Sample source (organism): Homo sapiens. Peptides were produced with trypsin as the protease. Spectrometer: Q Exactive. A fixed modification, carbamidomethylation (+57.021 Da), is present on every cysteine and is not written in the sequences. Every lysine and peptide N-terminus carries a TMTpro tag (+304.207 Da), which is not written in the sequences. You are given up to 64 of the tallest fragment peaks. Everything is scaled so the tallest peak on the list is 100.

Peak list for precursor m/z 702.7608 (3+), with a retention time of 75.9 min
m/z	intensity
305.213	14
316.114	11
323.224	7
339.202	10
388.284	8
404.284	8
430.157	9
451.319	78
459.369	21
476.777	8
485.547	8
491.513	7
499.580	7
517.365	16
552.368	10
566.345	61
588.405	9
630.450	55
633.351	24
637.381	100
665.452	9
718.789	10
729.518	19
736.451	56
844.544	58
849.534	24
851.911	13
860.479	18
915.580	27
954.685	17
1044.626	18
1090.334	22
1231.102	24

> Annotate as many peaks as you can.
y3	637.381
y1	451.319
y2	566.345
b5	844.544
y4	736.451
b3	630.450
b6	915.580
y5	849.534
b4	729.518
b7	1044.626
b2	517.365
cleaved tag	305.213
internal DAE	316.114
internal DAEN	430.157
b1	404.284

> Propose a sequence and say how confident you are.
VIIVDAENVLVADK, 99%